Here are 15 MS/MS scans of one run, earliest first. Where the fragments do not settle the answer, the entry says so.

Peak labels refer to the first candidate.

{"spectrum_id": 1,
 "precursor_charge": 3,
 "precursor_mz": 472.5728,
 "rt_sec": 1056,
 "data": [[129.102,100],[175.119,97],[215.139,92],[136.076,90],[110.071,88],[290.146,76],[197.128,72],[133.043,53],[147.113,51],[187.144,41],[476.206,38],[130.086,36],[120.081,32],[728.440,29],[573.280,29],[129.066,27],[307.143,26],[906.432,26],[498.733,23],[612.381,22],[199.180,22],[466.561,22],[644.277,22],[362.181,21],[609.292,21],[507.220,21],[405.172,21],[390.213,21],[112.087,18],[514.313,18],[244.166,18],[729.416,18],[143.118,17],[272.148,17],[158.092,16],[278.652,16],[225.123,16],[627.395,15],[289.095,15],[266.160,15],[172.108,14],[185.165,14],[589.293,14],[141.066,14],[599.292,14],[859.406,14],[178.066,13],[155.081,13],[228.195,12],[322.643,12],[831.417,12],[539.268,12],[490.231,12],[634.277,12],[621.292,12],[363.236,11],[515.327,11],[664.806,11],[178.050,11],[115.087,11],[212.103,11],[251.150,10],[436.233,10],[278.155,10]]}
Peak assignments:
175.119 y1 +R
436.233 y3 +FN
599.292 y4 +Y
859.406 y6 +PY
278.652 b4²⁺
158.092 y1-NH3
621.292 y9-NH3²⁺
539.268 b4-NH3
466.561 p-NH3³⁺
112.087 immonium R-NH3
120.081 immonium F
136.076 immonium Y
Proposed sequence: RENRPYYFNR as its M+1 isotope
ID confidence: 75%

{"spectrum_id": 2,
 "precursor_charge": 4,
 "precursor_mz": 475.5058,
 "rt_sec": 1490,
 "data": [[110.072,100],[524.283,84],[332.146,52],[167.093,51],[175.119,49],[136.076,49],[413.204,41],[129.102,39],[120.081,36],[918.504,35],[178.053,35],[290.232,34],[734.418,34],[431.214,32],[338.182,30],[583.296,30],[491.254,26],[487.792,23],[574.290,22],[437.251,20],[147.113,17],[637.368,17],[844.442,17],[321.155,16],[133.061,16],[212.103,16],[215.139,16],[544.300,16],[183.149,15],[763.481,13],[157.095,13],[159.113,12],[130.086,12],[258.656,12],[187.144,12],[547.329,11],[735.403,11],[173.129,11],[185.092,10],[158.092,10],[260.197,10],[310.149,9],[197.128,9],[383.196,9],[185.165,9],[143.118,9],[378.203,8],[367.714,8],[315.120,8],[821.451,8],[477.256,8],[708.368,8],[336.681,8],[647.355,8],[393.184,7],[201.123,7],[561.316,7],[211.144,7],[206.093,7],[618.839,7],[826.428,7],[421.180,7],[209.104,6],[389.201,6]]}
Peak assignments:
175.119 y1 +R
338.182 y2 +Y
437.251 y3 +V
524.283 y4 +S
637.368 y5 +L
734.418 y6 +P
367.714 y6²⁺
821.451 y7 +S
918.504 y8 +P
332.146 b2 +HH[Carbamidomethyl]
431.214 b3 +V
544.300 b4 +L
336.681 b5²⁺ +Q
844.442 b7 +TA
491.254 b8²⁺ +H
583.296 b10²⁺ +PS
389.201 b10³⁺
158.092 y1-NH3
321.155 y2-NH3
413.204 b3-H2O
378.203 b6-H2O²⁺
826.428 b7-H2O
574.290 b10-H2O²⁺
157.095 PS-CO internal
173.129 LS-CO internal
183.149 PL-CO internal
185.092 PS internal
201.123 LS internal
209.104 AH internal
211.144 PL internal
310.149 TAH internal
110.072 immonium H
136.076 immonium Y
Proposed sequence: HH[Carbamidomethyl]VLQTAHPSPLSVYR
ID confidence: 35%
Other contenders: H[Carbamidomethyl]HVLQTAHPSPLSVYR 30%; [Carbamidomethyl]-HHVLQTAHPSPLSVYR 5%

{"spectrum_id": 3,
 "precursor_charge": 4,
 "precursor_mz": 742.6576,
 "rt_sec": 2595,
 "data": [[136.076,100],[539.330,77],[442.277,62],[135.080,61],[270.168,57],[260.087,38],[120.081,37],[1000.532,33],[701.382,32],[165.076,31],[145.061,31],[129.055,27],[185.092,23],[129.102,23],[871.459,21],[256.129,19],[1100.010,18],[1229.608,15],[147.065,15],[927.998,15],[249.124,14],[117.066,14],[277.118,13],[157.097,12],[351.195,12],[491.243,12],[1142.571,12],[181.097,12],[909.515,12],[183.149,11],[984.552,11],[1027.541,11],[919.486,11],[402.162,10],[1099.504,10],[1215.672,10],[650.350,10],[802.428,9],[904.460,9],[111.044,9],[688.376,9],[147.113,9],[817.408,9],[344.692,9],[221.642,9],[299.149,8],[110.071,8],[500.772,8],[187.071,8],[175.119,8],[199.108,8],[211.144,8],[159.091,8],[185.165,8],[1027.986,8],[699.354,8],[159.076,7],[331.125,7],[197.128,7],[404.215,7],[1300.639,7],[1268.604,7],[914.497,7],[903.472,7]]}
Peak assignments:
147.113 y1 +K
404.215 y3 +EQ
491.243 y4 +S
701.382 y6 +PI
351.195 y6²⁺
802.428 y7 +T
903.472 y8 +T
1000.532 y9 +P
500.772 y9²⁺
688.376 b6
344.692 b6²⁺
1215.672 b11
871.459 b15²⁺
927.998 b16²⁺ +I
984.552 b17²⁺ +L
129.102 y1-H2O
919.486 b16-NH3²⁺
110.071 immonium H
Proposed sequence: KPLPDHVSIVEPKD[Carbamidomethyl]EILPTTPISEQK
ID confidence: 15%
Other contenders: KPLPDHVSIVEPK[Carbamidomethyl]DEILPTTPISEQK 15%; KPLPDHVSIVEPKDE[Carbamidomethyl]ILPTTPISEQK 10%

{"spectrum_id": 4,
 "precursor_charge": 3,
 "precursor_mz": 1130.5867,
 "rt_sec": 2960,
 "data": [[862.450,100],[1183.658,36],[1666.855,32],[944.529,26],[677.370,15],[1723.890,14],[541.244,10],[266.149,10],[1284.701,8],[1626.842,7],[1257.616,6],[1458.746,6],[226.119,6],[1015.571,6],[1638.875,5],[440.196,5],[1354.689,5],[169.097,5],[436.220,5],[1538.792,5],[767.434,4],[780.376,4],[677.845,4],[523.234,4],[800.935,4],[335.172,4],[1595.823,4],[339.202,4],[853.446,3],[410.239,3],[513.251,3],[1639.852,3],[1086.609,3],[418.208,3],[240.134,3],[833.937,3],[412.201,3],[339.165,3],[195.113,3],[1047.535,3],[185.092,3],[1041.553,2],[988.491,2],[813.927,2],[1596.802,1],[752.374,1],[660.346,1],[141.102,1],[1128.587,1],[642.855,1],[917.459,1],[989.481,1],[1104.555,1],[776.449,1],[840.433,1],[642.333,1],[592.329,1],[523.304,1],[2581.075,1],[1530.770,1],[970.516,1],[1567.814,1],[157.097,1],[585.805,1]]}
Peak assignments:
523.304 y5
677.370 y7 +PG
776.449 y8 +V
944.529 y10 +PA
1015.571 y11 +A
1086.609 y12 +A
1183.658 y13 +P
592.329 y13²⁺
1284.701 y14 +T
642.855 y14²⁺
1458.746 y15 +C[Propionamide]
1626.842 y17 +PA
813.927 y17²⁺
1723.890 y18 +P
862.450 y18²⁺
226.119 b3 +GAP
970.516 b11
1041.553 b12 +A
1128.587 b13 +S
1257.616 b14 +E
1354.689 b15 +P
677.845 b15²⁺
1595.823 b17 +QL
1666.855 b18 +A
833.937 b18²⁺
660.346 y7-NH3
853.446 y18-H2O²⁺
1530.770 y32-NH3²⁺
1567.814 a17
141.102 AP-CO internal
157.097 GV internal
169.097 AP internal
185.092 PS internal
195.113 PP internal
240.134 PAA internal
266.149 APP internal
339.165 PSPG internal
339.202 PQL internal
410.239 PQLA internal
440.196 PPAC[Propionamide] internal
541.244 PPAC[Propionamide]T internal
Proposed sequence: GAPSPGVLGPHASEPQLAPPAC[Propionamide]TPAAPAVPGPPGPR
ID confidence: 75%

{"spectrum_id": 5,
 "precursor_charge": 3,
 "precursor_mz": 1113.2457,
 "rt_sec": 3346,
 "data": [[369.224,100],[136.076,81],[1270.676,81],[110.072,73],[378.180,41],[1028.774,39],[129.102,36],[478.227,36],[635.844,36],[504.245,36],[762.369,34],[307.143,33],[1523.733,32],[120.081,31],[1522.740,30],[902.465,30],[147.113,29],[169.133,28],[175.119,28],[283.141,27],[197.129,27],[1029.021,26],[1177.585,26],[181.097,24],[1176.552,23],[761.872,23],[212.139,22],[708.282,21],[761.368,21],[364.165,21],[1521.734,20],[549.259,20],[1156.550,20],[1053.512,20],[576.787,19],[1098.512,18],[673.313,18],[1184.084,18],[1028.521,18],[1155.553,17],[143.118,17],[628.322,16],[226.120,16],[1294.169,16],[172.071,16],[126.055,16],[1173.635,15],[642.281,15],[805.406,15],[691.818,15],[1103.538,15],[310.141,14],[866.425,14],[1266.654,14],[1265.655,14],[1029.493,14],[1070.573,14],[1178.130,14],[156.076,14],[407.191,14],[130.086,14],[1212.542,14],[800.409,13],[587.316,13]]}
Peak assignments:
175.119 y1 +R
369.224 y3 +PP
1173.635 y11
587.316 y11²⁺
1270.676 y12 +P
635.844 y12²⁺
673.313 b6
1176.552 b11
120.081 b2-H2O²⁺
1521.734 b15-NH3
761.368 b15-NH3²⁺
310.141 PPD internal
407.191 PPPD internal
478.227 PDPPA internal
504.245 PPPPD internal
761.872 b15-NH3²⁺ iso1
762.369 b15-NH3²⁺ iso2
1522.740 b15-NH3 iso1
1523.733 b15-NH3 iso2
Proposed sequence: KQDAETPPPPDPPAPETLLAPPPLPSTPDPPR as its M+2 isotope
ID confidence: 60%

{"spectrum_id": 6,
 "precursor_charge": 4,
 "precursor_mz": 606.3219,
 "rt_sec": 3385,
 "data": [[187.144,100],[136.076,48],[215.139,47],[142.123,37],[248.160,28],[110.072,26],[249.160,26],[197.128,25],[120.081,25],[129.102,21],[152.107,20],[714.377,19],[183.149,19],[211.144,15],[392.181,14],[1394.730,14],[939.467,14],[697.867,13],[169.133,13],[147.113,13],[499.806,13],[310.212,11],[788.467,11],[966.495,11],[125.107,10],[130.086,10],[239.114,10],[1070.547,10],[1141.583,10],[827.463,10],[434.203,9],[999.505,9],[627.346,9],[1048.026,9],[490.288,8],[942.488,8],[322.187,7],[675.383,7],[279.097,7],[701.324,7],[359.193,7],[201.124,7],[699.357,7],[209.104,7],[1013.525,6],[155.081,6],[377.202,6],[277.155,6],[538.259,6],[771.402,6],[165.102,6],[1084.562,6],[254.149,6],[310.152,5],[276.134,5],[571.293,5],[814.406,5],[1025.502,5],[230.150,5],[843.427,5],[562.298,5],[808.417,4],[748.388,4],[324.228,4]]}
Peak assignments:
147.113 y1 +K
248.160 y2 +T
377.202 y3 +E
490.288 y4 +I
627.346 y5 +H
714.377 y6 +S
827.463 y7 +L
999.505 y8 +D[Carbamidomethyl]
1070.547 y9 +A
1141.583 y10 +A
571.293 y10²⁺
1394.730 y13 +PGV
697.867 y13²⁺
748.388 y14²⁺ +T
966.495 y18²⁺
1048.026 y19²⁺ +Y
215.139 b2 +LT
129.102 y1-H2O
130.086 y1-NH3
230.150 y2-H2O
359.193 y3-H2O
843.427 y16-H2O²⁺
197.128 b2-H2O
310.212 b3-H2O
187.144 a2
155.081 PG internal
201.124 LS internal
209.104 AH internal
239.114 HT internal
249.160 LY-CO internal
254.149 PGV internal
277.155 LY internal
279.097 YD internal
310.152 AHT internal
322.187 IAH internal
392.181 LYD internal
110.072 immonium H
136.076 immonium Y
Proposed sequence: LTLYDIAHTPGVAAD[Carbamidomethyl]LSHIETK
ID confidence: 70%

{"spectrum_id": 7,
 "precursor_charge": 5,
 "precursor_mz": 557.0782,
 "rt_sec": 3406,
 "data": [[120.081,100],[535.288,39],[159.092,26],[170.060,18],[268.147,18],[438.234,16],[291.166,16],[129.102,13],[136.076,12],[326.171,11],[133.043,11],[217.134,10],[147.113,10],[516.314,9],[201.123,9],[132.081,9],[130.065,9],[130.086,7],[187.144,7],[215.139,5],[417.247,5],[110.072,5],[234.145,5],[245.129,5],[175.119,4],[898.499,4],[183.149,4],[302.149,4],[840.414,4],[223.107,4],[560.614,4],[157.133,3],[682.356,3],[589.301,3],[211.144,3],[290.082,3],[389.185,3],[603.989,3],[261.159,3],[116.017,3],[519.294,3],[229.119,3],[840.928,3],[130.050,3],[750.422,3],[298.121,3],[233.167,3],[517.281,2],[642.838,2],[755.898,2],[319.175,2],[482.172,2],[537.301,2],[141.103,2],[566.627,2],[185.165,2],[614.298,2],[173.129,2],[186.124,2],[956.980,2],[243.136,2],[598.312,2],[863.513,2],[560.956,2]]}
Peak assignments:
147.113 y1 +K
234.145 y2 +S
291.166 y3 +G
438.234 y4 +F
535.288 y5 +P
268.147 y5²⁺
682.356 y6 +F
129.102 y1-H2O
130.086 y1-NH3
517.281 y5-H2O
840.414 b14-NH3²⁺
183.149 PL-CO internal
201.123 DL-CO internal
211.144 PL internal
215.139 EL-CO internal
217.134 FP-CO internal
229.119 DL internal
243.136 EL internal
245.129 FP internal
290.082 C[Carbamidomethyl]E internal
302.149 PFG internal
326.171 PDL internal
389.185 PFGS internal
110.072 immonium H
120.081 immonium F
133.043 immonium C(cam)
159.092 immonium W
Proposed sequence: WPDLQSHHELKPLDIC[Carbamidomethyl]EFPFGSK as its M+1 isotope
ID confidence: 90%
Chemical formula: C128H186N32O36S
Theoretical neutral mass: 2779.3428 Da
Bond coverage: 6 of 22
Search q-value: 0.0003

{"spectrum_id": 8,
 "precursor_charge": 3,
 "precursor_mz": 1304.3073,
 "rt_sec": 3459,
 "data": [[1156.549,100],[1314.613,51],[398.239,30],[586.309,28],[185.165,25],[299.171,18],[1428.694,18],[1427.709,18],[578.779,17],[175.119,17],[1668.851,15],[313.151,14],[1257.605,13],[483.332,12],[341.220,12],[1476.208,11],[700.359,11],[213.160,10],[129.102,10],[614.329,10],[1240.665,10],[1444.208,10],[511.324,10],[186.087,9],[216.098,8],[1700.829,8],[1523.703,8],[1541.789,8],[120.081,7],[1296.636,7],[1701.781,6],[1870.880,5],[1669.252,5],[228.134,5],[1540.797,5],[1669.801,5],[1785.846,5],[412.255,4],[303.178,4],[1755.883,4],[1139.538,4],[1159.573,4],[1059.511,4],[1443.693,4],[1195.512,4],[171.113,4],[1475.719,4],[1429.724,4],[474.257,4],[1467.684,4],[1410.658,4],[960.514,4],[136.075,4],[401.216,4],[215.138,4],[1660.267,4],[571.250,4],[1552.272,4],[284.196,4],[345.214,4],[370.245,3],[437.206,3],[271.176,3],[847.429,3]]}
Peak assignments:
175.119 y1 +R
303.178 y2 +Q
586.309 y4 +PW
700.359 y5 +N
1059.511 y9
1156.549 y10 +P
578.779 y10²⁺
1257.605 y11 +T
1314.613 y12 +G
1427.709 y13 +L
1540.797 y14 +L
1668.851 y15 +Q
1755.883 y16 +S
1296.636 y23²⁺
1475.719 y26²⁺ +PTC[Carbamidomethyl]
213.160 b2 +LV
341.220 b3 +Q
398.239 b4 +G
511.324 b5 +I
960.514 b9
1139.538 y10-NH3
1410.658 y13-NH3
1443.693 y26-CH4SO²⁺
185.165 a2
370.245 a4
483.332 a5
171.113 GI internal
186.087 QG internal
216.098 SQ internal
228.134 VQ internal
284.196 LLG internal
299.171 QGI internal
313.151 SQP internal
412.255 QLLG internal
571.250 PGSSQN internal
120.081 immonium F
1476.208 y26²⁺ iso1
1541.789 y14 iso1
Proposed sequence: LVQGISFSQPTC[Carbamidomethyl]PDHM[Oxidation]LLNSQLLGTPGSSQNPWQR as its M+1 isotope
ID confidence: 95%
Chemical formula: C169H265N49O54S2
Theoretical neutral mass: 3908.8938 Da
Bond coverage: 18 of 34
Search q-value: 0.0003

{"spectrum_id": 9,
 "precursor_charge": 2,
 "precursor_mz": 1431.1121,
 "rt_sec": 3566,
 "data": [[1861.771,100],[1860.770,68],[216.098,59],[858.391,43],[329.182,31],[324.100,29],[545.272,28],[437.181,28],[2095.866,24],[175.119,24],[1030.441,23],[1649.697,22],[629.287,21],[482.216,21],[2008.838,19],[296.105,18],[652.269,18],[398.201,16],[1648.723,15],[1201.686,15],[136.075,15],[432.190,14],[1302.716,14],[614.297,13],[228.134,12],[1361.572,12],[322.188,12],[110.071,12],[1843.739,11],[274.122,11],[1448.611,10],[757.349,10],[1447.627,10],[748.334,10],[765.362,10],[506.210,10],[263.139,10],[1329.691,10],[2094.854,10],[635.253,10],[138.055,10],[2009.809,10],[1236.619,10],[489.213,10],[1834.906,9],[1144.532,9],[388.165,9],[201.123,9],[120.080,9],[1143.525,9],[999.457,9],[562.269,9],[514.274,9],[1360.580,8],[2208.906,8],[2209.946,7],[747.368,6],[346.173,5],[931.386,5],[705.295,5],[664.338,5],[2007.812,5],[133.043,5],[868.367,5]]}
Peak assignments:
175.119 y1 +R
322.188 y2 +F
482.216 y3 +C[Carbamidomethyl]
629.287 y4 +F
757.349 y5 +Q
858.391 y6 +T
1030.441 y8 +GD
1143.525 y9 +L
1360.580 y11 +GC[Carbamidomethyl]
1447.627 y12 +S
1649.697 y14 +SN[Deamidated]
1861.771 y16 +PD
931.386 y16²⁺
2008.838 y17 +F
2095.866 y18 +S
2208.906 y19 +L
216.098 b2 +TN
329.182 b3 +I
489.213 b4 +C[Carbamidomethyl]
652.269 b5 +Y
765.362 b6 +L
999.457 b8 +SF
1843.739 y16-H2O
635.253 b5-NH3
748.334 b6-NH3
201.123 LS internal
228.134 NI internal
274.122 IC[Carbamidomethyl] internal
296.105 C[Carbamidomethyl]Y-CO internal
324.100 C[Carbamidomethyl]Y internal
388.165 NIC[Carbamidomethyl] internal
120.080 immonium F
133.043 immonium C(cam)
136.075 immonium Y
1144.532 y9 iso1
1361.572 y11 iso1
Proposed sequence: TNIC[Carbamidomethyl]YLSFPDSN[Deamidated]SGC[Carbamidomethyl]LGDTQFC[Carbamidomethyl]FR as its M+1 isotope
ID confidence: 60%
Other contenders: TNIC[Carbamidomethyl]YLSFPDSNSGC[Carbamidomethyl]LGDTQFC[Carbamidomethyl]FR as its M+2 isotope 30%

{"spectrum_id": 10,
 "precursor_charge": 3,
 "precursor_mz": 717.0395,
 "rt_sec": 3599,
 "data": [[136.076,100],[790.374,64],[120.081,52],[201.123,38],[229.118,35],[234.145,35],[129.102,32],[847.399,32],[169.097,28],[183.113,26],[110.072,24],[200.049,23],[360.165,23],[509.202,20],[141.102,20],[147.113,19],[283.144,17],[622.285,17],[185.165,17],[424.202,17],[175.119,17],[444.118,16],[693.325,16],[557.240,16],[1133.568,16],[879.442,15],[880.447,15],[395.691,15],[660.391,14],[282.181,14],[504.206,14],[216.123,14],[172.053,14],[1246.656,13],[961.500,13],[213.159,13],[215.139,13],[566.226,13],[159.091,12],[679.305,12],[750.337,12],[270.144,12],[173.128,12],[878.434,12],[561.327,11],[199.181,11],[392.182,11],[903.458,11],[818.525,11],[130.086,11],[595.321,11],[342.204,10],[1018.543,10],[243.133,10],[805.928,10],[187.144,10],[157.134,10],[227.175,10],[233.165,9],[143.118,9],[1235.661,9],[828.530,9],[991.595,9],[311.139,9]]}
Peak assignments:
147.113 y1 +K
234.145 y2 +S
509.202 y4 +C[Carbamidomethyl]D
622.285 y5 +L
693.325 y6 +A
790.374 y7 +P
395.691 y7²⁺
903.458 y8 +L
805.928 y14²⁺
229.118 b2 +LD
392.182 b3 +Y
1133.568 b9
1246.656 b10 +L
129.102 y1-H2O
130.086 y1-NH3
201.123 a2
141.102 PA-CO internal
169.097 PA internal
199.181 LL-CO internal
227.175 LL internal
282.181 LPA internal
283.144 YF-CO internal
311.139 YF internal
557.240 PALC[Carbamidomethyl]D internal
110.072 immonium H
120.081 immonium F
136.076 immonium Y
Proposed sequence: LDYFLLSH[Carbamidomethyl]SLLPALC[Carbamidomethyl]DSK
ID confidence: 70%

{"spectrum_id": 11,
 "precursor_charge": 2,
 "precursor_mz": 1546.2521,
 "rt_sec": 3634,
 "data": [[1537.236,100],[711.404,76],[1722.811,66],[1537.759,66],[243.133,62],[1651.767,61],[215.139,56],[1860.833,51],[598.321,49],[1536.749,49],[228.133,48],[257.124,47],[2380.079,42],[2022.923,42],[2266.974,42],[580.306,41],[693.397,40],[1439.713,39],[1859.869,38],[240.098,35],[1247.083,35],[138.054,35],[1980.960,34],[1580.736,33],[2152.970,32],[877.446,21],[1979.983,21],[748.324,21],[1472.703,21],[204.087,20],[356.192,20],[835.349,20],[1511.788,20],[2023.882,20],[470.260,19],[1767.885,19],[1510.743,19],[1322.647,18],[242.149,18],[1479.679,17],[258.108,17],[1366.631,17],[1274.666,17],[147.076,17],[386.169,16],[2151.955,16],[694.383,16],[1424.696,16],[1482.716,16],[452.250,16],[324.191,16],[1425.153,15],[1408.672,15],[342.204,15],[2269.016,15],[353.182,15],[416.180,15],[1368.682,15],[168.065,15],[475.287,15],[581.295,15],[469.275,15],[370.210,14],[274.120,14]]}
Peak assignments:
147.076 y1 +Q
748.324 y6
835.349 y7 +S
1479.679 y12
1580.736 y13 +T
1651.767 y14 +A
1722.811 y15 +A
1859.869 y16 +H
2022.923 y17 +Y
2151.955 y18 +E
2266.974 y19 +D
2380.079 y20 +I
1247.083 y21²⁺ +L
1424.696 y24²⁺ +VQQ
243.133 b2 +EI
342.204 b3 +V
470.260 b4 +Q
598.321 b5 +Q
711.404 b6 +L
1368.682 b11
1439.713 b12 +A
1510.743 b13 +A
1767.885 b15 +TR
1979.983 b17 +PD
1472.703 b25²⁺
258.108 y2-H2O
386.169 y3-H2O
1366.631 y23-NH3²⁺
324.191 b3-H2O
452.250 b4-H2O
580.306 b5-H2O
581.295 b5-NH3
693.397 b6-H2O
694.383 b6-NH3
215.139 a2
1536.749 p-H2O²⁺
1537.236 p-NH3²⁺
228.133 VQ internal
242.149 QL internal
257.124 QQ internal
274.120 SW internal
356.192 VQQ internal
370.210 QQL internal
416.180 GTQE internal
469.275 IVQQ internal
2152.970 y18 iso1
Proposed sequence: EIVQQLIDEYHAATRPDYISWGTQEQ as its M+1 isotope
ID confidence: 98%
Chemical formula: C137H204N36O46
Theoretical neutral mass: 3089.4730 Da
Bond coverage: 18 of 25
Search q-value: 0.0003

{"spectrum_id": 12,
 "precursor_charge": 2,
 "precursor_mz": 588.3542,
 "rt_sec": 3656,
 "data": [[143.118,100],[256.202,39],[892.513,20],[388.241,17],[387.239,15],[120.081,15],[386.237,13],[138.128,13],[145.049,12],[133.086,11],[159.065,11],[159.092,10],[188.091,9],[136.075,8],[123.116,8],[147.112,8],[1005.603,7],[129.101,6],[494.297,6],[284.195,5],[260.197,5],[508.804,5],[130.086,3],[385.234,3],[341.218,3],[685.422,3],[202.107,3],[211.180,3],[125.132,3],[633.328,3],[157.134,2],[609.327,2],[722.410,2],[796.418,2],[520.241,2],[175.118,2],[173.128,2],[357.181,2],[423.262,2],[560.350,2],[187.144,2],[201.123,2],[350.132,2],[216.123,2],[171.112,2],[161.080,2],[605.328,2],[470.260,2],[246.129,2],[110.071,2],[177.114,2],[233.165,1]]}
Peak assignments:
147.112 y1 +K
260.197 y2 +L
423.262 y3 +Y
494.297 y4 +A
609.327 y5 +D
722.410 y6 +L
892.513 y8 +GL
1005.603 y9 +L
171.112 b1 +[Carbamidomethyl]-I
284.195 b2 +L
341.218 b3 +G
129.101 y1-H2O
130.086 y1-NH3
143.118 a1
256.202 a2
350.132 DAY internal
136.075 immonium Y
Proposed sequence: [Carbamidomethyl]-ILGLLDAYLK
ID confidence: 90%
Chemical formula: C56H94N12O15
Theoretical neutral mass: 1174.6962 Da
Bond coverage: 9 of 9
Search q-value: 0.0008

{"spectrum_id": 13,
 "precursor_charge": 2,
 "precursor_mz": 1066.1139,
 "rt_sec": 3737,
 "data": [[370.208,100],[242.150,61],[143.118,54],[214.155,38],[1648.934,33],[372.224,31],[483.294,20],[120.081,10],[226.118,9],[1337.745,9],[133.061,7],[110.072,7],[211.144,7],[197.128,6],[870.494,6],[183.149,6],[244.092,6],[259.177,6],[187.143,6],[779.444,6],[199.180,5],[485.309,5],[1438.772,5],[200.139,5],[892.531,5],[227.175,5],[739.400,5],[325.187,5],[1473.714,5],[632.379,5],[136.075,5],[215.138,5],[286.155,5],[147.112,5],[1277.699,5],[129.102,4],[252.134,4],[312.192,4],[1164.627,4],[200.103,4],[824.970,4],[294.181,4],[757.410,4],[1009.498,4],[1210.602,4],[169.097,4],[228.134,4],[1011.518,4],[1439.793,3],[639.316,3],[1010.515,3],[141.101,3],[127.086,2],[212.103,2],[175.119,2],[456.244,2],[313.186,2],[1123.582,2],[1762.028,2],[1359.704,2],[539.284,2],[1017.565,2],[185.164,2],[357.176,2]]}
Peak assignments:
147.112 y1 +K
372.224 y3 +PQ
485.309 y4 +L
632.379 y5 +F
779.444 y6 +F
892.531 y7 +I
1337.745 y12
1648.934 y15 +PLT
824.970 y15²⁺
1762.028 y16 +L
242.150 b2 +[Carbamidomethyl]-IA
370.208 b3 +Q
483.294 b4 +L
129.102 y1-H2O
143.118 a1
214.155 a2
183.149 LP-CO internal
187.143 LT-CO internal
197.128 LT-H2O internal
199.180 II-CO internal
200.103 AQ internal
211.144 LP internal
215.138 LT internal
226.118 PQ internal
227.175 II internal
294.181 PLT-H2O internal
312.192 PLT internal
313.186 AQL internal
456.244 PLTGS internal
120.081 immonium F
Proposed sequence: [Carbamidomethyl]-IAQLPLTGSTSIIFFLPQK
ID confidence: 75%

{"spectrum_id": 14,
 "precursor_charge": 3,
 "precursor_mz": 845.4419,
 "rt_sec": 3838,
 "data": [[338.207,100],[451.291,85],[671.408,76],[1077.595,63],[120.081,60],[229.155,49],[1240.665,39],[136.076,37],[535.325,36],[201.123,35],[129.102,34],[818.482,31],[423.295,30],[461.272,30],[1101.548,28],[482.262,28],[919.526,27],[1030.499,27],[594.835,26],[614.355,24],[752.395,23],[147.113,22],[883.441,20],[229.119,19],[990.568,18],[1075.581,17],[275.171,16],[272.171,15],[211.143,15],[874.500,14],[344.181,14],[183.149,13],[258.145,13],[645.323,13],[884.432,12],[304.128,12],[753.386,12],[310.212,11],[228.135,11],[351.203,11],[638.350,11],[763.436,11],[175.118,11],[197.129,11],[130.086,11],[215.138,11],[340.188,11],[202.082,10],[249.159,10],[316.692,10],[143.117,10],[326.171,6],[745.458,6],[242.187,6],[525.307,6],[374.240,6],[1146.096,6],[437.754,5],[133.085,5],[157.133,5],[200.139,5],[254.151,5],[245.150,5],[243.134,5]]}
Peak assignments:
147.113 y1 +K
482.262 y4 +SFT
638.350 y6 +GV
752.395 y7 +N
883.441 y8 +M
1030.499 y9 +F
1101.548 y10 +A
229.119 b2 +DL
326.171 b3 +P
763.436 b8
129.102 y1-H2O
130.086 y1-NH3
201.123 a2
228.135 GVA internal
254.151 PGV internal
351.203 PPGV internal
535.325 PPGVAL internal
120.081 immonium F
Proposed sequence: DLPPGVALP[Oxidation]LESNLAFMNGVSFTK as its M+1 isotope
ID confidence: 55%
Other contenders: DLPP[Oxidation]GVALPLESNLAFMNGVSFTK as its M+1 isotope 30%

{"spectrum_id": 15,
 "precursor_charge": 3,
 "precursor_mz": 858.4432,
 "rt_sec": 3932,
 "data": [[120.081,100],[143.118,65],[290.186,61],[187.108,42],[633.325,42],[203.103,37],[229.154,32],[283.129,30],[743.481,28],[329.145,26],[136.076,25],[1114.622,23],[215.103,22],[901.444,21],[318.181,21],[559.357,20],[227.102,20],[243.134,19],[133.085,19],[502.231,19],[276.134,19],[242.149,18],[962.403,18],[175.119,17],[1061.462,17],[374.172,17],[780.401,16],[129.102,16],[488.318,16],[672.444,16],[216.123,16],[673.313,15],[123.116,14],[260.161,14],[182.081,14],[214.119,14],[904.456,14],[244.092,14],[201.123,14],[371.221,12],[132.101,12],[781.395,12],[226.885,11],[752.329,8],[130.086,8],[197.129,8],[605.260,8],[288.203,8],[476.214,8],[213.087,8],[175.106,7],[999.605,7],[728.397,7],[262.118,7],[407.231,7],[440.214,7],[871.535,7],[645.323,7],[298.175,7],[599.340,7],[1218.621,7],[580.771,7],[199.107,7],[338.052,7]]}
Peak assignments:
175.119 y1 +R
288.203 y2 +L
488.318 y4 +SI
559.357 y5 +A
672.444 y6 +L
743.481 y7 +A
871.535 y8 +Q
999.605 y9 +Q
1114.622 y10 +D
962.403 b9
1061.462 b10 +V
136.076 immonium Y
Proposed sequence: YPDMPTAADVVNALDQQALASILR as its M+1 isotope
ID confidence: 90%
Chemical formula: C112H182N30O37S
Theoretical neutral mass: 2571.3003 Da
Bond coverage: 11 of 23
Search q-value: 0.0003

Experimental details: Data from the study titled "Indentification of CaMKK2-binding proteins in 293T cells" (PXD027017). The biological source of the sample is Homo sapiens. Affinity pull-down of Flag-tagged CaMKK2 from 293T cells under cystine starvation to identify CaMKK2-binding proteins. Flag-CaMKK2 immunoprecipitate is compared with an empty vector Flag control. Flag immunoprecipitation from 293T cells overexpressing Flag-EV or Flag-CaMKK2; SDS-PAGE separation, in-gel digestion, peptide extraction; LC-MS/MS on Q Exactive; Proteome Discoverer 2.1. The sample: strain: HEK293T; material: cells; genotype: Flag empty vector; treatment: pull-down control (Flag empty vector); extract: anti-Flag immunoprecipitate. Protease: trypsin. The instrument was Q Exactive, and the fragmentation method was HCD.